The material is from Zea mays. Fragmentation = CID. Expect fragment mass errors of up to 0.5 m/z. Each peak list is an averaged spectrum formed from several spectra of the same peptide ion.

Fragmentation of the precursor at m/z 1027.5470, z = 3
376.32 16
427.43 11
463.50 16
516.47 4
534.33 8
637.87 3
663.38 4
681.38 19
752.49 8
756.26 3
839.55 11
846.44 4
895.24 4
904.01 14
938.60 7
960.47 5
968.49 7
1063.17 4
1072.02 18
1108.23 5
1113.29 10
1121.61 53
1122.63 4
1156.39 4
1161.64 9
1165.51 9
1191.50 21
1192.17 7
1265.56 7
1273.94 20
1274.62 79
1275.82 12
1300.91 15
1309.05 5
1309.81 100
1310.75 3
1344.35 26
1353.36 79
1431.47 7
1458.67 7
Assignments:
y1 376.32
y2 463.50
y3 534.33
y4 681.38
y5 752.49
y6 839.55
y7 938.60
y17++ 904.01
b7 846.44
b8 960.47
b10 1161.64
b11++ 637.87
b13 1458.67
b21++ 1072.02
b22++ 1121.61
b23++ 1165.51
b25++ 1273.94
b26++ 1309.81
b27++ 1353.36
y3-H2O 516.47
y4-H2O 663.38
y17-H2O++ 895.24
b21-H2O++ 1063.17
b24-H2O++ 1191.50
b26-H2O++ 1300.91
b27-H2O++ 1344.35
Peptide: [+229.1629]-TASQSAANSNLPSPSSSAAALVSAFASK[+229.1629]
Assignment confidence: 0.90
PTMs: a TMT 6/10/11-plex tag on the N-terminus and a TMT 6/10/11-plex tag on K28; Molecular formula: C126[13C]8H220N34[15N]2O46; Monoisotopic mass: 3079.6192 Da